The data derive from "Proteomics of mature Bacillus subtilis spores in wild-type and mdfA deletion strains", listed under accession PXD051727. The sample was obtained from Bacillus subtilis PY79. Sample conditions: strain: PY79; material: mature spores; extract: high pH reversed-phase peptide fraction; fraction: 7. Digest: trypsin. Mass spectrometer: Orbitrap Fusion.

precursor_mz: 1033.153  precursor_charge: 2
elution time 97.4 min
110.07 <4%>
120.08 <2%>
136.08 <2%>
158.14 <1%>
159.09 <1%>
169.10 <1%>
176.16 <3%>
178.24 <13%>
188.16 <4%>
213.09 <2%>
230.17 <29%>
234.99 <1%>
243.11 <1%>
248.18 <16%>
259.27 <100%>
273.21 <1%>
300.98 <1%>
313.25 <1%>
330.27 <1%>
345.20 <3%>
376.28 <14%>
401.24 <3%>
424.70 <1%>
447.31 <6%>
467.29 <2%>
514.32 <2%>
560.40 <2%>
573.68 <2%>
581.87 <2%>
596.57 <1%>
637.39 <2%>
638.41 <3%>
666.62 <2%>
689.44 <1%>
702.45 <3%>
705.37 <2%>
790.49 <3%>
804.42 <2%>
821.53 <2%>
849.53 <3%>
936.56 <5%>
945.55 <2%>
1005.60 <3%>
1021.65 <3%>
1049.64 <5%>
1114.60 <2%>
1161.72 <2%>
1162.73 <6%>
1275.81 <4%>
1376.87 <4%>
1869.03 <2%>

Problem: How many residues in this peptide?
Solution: Its length is 12 residues.

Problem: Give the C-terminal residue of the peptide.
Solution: K (lysine).

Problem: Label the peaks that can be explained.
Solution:
imm. F 120.08
intact tag 230.17
b1 345.20
y1 376.28
y2 447.31
y3 560.40
b6++ 581.87
b7++ 638.41
y4 689.44
b2 702.45
y5 790.49
a3 821.53
b3 849.53
b4 936.56
a5 1021.65
b5 1049.64
b6 1162.73
b7 1275.81
b8 1376.87

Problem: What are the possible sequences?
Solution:
  (tmt)-DK(tmt)FSLLLTEIAK(tmt) [90%]

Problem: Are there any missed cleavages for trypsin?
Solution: The number of missed sites is 1: after K2.

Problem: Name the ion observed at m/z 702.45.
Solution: Assignment for m/z 702.45: b2, i.e. the first 2 residues (DK), charge 1+.

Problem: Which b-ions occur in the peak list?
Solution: b1, b2, b3, b4, b5, b6, b7 and b8.